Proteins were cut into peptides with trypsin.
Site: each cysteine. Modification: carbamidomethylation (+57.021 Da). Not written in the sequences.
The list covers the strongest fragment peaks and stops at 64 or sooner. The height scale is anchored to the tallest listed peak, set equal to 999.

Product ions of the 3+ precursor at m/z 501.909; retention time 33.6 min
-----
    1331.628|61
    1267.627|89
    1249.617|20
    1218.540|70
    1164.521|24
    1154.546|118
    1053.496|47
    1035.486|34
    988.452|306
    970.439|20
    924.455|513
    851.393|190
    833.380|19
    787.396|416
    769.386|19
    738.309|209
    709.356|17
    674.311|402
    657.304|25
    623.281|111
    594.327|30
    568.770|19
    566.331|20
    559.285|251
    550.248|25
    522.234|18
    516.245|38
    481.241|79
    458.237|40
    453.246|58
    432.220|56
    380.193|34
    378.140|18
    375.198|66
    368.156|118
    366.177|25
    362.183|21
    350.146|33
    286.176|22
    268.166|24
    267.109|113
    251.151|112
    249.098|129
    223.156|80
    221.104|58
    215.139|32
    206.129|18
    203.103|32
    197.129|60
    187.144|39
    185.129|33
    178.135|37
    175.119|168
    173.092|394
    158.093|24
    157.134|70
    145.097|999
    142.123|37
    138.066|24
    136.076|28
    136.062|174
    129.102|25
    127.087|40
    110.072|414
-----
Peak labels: 110.072 H immonium; 145.097 a2; 157.134 int AL-CO; 158.093 y1-NH3; 173.092 b2; 175.119 y1; 185.129 int AL; 187.144 int LT-CO; 197.129 int LT-H2O; 215.139 int LT; 223.156 int HL-CO; 249.098 int EH-H2O; 251.151 int HL; 267.109 int EH; 268.166 b3-H2O; 286.176 b3; 350.146 int TEH-H2O; 362.183 int EHL-H2O; 366.177 int HLD; 368.156 int TEH; 375.198 y3; 380.193 int EHL; 432.220 b8-H2O++; 458.237 y4-CH4SO; 481.241 int LTEH; 522.234 y4; 550.248 y9-H2O++; 559.285 y5-CH4SO; 623.281 y5; 674.311 y6-CH4SO; 738.309 y6; 787.396 y7-CH4SO; 833.380 y7-H2O; 851.393 y7; 924.455 y8-CH4SO; 970.439 y8-H2O; 988.452 y8; 1053.496 y9-CH4SO; 1154.546 y10-CH4SO; 1218.540 y10; 1267.627 y11-CH4SO; 1331.628 y11
Candidates: {"TALTEHLDTM(+15.99)AER": 0.99}
Chemical formula: C61H102N18O24S
Matched intensity: 88%
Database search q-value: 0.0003
Precursor neutral mass: 1502.705 Da